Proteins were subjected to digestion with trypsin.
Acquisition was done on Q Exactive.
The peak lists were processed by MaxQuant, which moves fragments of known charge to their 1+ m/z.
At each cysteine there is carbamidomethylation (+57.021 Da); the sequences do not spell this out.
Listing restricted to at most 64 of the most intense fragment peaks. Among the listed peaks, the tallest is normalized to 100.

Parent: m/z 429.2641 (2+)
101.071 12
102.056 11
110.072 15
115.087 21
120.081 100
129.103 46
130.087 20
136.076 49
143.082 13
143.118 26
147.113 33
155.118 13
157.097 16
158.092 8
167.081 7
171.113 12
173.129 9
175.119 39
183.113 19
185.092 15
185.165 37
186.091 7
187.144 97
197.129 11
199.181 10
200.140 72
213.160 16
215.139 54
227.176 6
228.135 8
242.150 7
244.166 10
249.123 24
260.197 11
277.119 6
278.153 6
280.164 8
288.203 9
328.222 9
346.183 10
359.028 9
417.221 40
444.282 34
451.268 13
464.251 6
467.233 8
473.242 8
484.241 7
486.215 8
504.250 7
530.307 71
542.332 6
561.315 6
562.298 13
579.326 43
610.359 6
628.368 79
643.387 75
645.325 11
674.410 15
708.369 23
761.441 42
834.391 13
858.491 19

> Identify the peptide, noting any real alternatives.
TLILAGNR
Probability: 99%
Alternatives: none

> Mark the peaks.
187.144 is a2 | 643.387 is y6 | 530.307 is y5 | 215.139 is b2 | 417.221 is y4 | 175.119 is y1 | 197.129 is b2-H2O | 346.183 is y3 | 328.222 is b3 | 158.092 is y1-NH3 | 242.150 is LAG internal

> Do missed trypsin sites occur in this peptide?
There are none.